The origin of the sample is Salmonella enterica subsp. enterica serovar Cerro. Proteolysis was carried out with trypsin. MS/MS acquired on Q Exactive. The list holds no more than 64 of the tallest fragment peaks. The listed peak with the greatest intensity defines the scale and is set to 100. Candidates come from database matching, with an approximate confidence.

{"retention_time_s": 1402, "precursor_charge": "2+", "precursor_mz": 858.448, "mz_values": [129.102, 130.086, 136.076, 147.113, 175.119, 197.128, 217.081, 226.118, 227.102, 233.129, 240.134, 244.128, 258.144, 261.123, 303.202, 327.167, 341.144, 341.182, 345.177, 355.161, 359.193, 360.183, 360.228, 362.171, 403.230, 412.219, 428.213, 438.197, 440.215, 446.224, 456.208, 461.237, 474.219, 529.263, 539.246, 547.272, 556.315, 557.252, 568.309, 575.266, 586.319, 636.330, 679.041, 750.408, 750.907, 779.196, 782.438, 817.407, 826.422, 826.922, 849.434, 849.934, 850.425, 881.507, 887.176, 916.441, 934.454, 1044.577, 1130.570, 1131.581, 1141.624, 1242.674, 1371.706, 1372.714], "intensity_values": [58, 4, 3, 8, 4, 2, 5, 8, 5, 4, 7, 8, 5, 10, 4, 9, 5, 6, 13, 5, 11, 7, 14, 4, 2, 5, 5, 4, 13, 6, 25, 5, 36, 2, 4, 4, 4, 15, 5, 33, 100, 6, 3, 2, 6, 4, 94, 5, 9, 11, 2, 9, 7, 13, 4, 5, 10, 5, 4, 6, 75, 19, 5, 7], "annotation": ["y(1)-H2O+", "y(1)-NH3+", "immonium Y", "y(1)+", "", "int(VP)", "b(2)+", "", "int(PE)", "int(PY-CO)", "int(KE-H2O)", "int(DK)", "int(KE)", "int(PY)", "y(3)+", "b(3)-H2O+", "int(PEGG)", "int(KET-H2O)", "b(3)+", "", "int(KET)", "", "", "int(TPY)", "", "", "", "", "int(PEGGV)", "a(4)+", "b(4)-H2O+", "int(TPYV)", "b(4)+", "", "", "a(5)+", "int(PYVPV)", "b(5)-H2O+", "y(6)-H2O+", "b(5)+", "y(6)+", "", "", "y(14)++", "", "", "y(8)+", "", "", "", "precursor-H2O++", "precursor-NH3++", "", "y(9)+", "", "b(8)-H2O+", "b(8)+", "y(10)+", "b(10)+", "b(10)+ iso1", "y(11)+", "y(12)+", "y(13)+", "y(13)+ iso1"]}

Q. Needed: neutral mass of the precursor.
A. It is 1714.881 Da, since (m/z − 1.00728) × 2 gives that value.

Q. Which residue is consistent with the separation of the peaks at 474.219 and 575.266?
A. A difference of 101.047 is observed; it matches threonine (T), residue mass 101.048.

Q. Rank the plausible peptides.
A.
1. TDKETPYVPVPEGGVK (0.99)

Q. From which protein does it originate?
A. Carbon starvation protein A (btsT, A0A2T9QDM6), residues 696 to 711; the same sequence is also encoded elsewhere (other genes: 4).

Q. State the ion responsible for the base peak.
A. The ion at m/z 586.319 is y(6)+, corresponding to the last 6 residues (PEGGVK), charge 1+.

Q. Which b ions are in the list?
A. b2, b3, b4, b5, b8 and b10.